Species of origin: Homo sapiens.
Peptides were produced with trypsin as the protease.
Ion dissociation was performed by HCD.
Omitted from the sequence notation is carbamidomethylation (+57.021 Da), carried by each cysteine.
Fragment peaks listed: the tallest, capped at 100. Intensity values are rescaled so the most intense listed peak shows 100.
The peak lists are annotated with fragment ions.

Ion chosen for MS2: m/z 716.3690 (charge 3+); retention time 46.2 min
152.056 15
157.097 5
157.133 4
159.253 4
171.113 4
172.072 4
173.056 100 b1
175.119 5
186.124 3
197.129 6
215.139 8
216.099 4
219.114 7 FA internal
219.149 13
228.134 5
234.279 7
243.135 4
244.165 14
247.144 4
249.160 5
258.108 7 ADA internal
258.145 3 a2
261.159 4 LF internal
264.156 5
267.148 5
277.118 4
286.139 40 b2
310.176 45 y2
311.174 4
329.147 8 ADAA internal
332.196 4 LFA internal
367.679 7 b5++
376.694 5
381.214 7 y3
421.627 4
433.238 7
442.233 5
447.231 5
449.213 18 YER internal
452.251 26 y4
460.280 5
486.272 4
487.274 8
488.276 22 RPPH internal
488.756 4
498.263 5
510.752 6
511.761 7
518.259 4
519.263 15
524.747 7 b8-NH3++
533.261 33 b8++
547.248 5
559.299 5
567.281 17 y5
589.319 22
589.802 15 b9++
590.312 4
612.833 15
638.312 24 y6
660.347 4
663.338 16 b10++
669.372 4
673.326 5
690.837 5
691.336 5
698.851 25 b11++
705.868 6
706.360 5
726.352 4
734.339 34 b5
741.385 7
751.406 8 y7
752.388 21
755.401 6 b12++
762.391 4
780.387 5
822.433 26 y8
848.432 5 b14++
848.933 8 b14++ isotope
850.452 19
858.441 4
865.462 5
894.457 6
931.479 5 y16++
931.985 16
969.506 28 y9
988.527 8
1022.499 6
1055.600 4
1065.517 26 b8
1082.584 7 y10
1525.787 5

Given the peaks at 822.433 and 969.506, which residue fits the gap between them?
The two peaks differ by 147.073; this matches phenylalanine (F), residue mass 147.068.

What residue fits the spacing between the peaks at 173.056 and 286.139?
They sit 113.083 apart, and that matches leucine or isoleucine (L/I) (residue mass 113.084).

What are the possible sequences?
[+43.0058]-ELYERPPHLFAIADAAYK
Confidence: very strong

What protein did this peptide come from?
Unconventional myosin-Id (MYO1D, O94832), residues 70 to 87.